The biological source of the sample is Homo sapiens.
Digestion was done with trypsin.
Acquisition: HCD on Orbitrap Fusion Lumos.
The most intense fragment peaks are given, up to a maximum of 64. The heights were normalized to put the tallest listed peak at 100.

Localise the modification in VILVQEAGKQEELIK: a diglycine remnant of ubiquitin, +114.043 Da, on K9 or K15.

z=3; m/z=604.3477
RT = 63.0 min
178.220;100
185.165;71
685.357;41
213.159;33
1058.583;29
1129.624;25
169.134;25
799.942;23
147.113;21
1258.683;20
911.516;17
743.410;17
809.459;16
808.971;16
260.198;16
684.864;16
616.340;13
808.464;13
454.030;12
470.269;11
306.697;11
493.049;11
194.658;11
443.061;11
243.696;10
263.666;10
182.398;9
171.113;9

Site assignment: K9 (VILVQEAGK[GG]QEELIK). Supporting ion data: y1 at 147.113 and y2 at 260.198. Fit: K9, not K15.

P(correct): 0.99
Ions assigned:
  147.113 y1
  185.165 a2
  213.159 b2
  260.198 y2
  684.864 y11-H2O 2+
  685.357 y11-NH3 2+
  743.410 y12 2+
  799.942 y13 2+
  1058.583 y8
  1129.624 y9
  1258.683 y10